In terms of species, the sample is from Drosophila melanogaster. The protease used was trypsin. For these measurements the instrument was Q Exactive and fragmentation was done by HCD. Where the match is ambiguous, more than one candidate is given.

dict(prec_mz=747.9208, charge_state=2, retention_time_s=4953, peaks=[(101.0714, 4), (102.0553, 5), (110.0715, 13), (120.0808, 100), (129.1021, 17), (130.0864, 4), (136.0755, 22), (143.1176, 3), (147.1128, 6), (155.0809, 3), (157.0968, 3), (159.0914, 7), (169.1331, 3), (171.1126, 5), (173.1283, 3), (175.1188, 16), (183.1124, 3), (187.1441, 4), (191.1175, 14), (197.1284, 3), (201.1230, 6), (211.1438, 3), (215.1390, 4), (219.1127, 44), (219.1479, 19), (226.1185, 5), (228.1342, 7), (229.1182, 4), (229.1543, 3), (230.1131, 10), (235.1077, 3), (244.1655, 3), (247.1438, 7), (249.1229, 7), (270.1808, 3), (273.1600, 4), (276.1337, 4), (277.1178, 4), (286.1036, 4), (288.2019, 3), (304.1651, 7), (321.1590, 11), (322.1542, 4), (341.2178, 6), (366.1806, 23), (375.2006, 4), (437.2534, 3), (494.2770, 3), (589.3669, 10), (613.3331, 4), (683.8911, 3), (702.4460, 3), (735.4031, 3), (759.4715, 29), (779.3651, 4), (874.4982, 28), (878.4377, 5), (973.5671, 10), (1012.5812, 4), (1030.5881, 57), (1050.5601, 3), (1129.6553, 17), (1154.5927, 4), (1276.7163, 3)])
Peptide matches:
1. FAFVGVDGISTLIR	secure
Error: +1.9 ppm
Intensity explained: 71%
Cleavages seen: 10 of 13
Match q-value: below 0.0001
From protein: V-type proton ATPase subunit H (VhaSFD, Q9V3J1)
Location: 195-208
Taxon: Drosophila melanogaster
Measured neutral mass: 1493.827 Da
Residues the ladder does not order: F1-A2, S10-L12
Ion assignments: y1 (175.1188), y2 (288.2019), y5 (589.3669), y6 (702.4460), y7 (759.4715), y8 (874.4982), y9 (973.5671), y10 (1030.5881), y11 (1129.6553), y12 (1276.7163), b2 (219.1127), b3 (366.1806), y10-H2O (1012.5812), a2 (191.1175), internal-VG-CO (129.1021), internal-GI-CO (143.1176), internal-VG (157.0968), internal-GI (171.1126), internal-IS-CO (173.1283), internal-IS-H2O (183.1124), internal-TL-CO (187.1441), internal-TL-H2O (197.1284), internal-IS (201.1230), internal-TL (215.1390), internal-FV-CO (219.1479), internal-FV (247.1438), internal-FVG (304.1651), internal-AFVG (375.2006), immonium F (120.0808)